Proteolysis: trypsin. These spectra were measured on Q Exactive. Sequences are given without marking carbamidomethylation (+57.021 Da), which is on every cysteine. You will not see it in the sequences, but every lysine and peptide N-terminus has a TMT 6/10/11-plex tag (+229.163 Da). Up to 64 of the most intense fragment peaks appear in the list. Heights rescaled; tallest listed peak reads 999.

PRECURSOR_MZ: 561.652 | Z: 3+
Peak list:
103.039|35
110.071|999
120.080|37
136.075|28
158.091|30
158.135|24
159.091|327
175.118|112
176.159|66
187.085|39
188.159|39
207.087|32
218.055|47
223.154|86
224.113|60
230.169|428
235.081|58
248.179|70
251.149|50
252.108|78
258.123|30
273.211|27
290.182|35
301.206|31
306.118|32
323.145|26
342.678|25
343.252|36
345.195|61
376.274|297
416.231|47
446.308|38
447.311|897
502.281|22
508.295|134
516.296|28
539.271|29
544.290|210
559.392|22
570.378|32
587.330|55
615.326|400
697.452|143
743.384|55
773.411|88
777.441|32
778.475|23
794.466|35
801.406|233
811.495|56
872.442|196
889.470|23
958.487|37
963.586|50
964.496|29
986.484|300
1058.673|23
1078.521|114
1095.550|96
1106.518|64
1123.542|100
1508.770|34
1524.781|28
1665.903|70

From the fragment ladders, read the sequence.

Precursor at m/z 561.652 and 3+, hence neutral mass 1681.934 Da.

y series, read from the C-terminus, starting from water plus a proton (19.018):
y1 376.274: +357.256 = K(+229.16)
y2 447.311: +71.037 = A
y4 697.452: +250.141 = a gap that fits H + L/I (order open)
y5 811.495: +114.043 = N
Remainder from the last y ion to MH+: 871.45 = an open gap

With a proton (1.007) as the starting point, the b ladder from the N-terminus reads:
b1 345.195: +344.188 = D with the terminal +229.16
b2 416.231: +71.036 = A
b3 544.290: +128.059 = Q
b4 615.326: +71.036 = A
b5 801.406: +186.080 = W
b6 872.442: +71.036 = A
b7 986.484: +114.042 = N
b8 1123.542: +137.058 = H
Delta (MH+ - H2O - last b): 541.39 = an open gap

The complement of y 447.311 lies 113.10 from b 1123.542: L/I

The matched peptide reads DAQAWANHIAK and has a calculated mass of 1681.931 Da. These steps cannot tell L from I.

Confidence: very high
Peaks accounted for:
110.071: immonium H
447.311: y2
230.169: intact tag
615.326: b4
159.091: immonium W
986.484: b7
376.274: y1
801.406: b5
544.290: b3
872.442: b6
697.452: y4
1123.542: b8
1095.550: a8
773.411: a5
223.154: int(HI-CO)
252.108: int(NH)
1106.518: b8-NH3
345.195: b1
224.113: int(NH-CO)
811.495: y5
587.330: a4
251.149: int(HI)
416.231: b2
958.487: a7
794.466: y5-NH3
258.123: int(AW)
516.296: a3
323.145: int(ANH)